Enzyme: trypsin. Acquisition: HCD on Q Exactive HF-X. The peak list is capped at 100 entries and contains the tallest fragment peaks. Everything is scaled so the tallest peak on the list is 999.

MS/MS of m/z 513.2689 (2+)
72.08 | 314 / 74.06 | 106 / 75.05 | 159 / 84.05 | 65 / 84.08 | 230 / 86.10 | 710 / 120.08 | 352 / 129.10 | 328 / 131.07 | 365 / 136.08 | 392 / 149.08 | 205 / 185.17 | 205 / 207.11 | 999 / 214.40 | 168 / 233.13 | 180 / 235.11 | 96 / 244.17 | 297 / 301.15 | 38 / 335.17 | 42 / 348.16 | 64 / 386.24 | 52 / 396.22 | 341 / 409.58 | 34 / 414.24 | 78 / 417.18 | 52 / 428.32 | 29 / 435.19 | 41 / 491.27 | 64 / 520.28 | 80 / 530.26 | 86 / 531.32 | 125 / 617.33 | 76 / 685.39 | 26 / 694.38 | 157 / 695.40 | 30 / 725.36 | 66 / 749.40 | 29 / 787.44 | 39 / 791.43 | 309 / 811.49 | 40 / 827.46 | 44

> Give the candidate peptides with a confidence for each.
SFPYSSLPK (confidence 99%)

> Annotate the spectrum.
244.17 y2 +PK; 531.32 y5 +SSL; 694.38 y6 +Y; 791.43 y7 +P; 396.22 y7++; 235.11 b2 +SF; 129.10 y1-H2O; 207.11 a2; 348.16 internal PYS; 435.19 internal PYSS; 84.08 imm(K-NH3); 86.10 imm(L/I); 120.08 imm(F); 136.08 imm(Y)